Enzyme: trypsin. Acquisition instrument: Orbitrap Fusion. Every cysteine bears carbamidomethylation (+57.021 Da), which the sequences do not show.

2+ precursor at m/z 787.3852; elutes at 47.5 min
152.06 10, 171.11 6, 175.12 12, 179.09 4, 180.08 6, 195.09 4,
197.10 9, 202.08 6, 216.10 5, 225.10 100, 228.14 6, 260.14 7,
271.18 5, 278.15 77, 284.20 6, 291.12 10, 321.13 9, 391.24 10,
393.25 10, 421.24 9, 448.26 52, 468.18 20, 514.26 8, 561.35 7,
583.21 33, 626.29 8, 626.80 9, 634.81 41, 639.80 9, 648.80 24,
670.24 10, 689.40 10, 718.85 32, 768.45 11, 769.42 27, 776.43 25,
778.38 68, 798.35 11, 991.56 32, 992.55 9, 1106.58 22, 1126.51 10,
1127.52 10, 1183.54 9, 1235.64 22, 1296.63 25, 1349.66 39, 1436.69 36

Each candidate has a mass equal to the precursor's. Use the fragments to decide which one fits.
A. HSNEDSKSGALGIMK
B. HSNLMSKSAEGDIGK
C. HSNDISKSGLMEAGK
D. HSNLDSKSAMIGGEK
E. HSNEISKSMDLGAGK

A: HSNEDSKSGALGIMK. b and y ion matches: 21 for A, 5 for B, 5 for C, 5 for D and 8 for E.

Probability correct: 99%
Fragment annotation: internal-LG = 171.11; a2 = 197.10; internal-SN = 202.08; internal-SGA = 216.10; b2 = 225.10; y2-H2O = 260.14; y2 = 278.15; internal-LGI = 284.20; b3-H2O = 321.13; y3 = 391.24; y4 = 448.26; b4 = 468.18; y5 = 561.35; b5 = 583.21; b13-H2O++ = 639.80; b13++ = 648.80; b6 = 670.24; y7 = 689.40; y14++ = 718.85; y8 = 776.43; precursor-H2O++ = 778.38; b7 = 798.35; y10 = 991.56; y11 = 1106.58; b11 = 1126.51; b11 isotope = 1127.52; b12 = 1183.54; y12 = 1235.64; b13 = 1296.63; y13 = 1349.66; y14 = 1436.69